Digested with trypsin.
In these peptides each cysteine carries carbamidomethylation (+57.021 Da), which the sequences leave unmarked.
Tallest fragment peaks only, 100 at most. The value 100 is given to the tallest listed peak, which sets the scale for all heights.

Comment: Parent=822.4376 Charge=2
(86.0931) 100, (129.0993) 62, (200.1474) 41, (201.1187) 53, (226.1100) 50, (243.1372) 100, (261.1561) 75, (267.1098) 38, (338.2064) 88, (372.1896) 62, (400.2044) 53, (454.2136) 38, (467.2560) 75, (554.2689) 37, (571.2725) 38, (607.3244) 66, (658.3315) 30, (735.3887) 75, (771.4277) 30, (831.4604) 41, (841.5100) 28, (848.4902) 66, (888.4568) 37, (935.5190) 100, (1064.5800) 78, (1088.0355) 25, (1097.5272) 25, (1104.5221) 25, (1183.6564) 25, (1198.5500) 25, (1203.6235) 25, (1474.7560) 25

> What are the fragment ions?
y2 261.1561; y5 607.3244; y6 735.3887; y7 848.4902; y8 935.5190; y9 1064.5800; b3 338.2064; b4 467.2560; y3-NH3 372.1896; y7-NH3 831.4604

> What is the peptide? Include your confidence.
[-17.0265]-QLIELESLQAFQNK - almost certain

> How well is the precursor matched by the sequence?
We calculate m/z 822.4356, so the error is +2.4 ppm.

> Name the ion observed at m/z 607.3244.
m/z 607.3244 is identified as y5, representing the last 5 residues (AFQNK), charge 1+.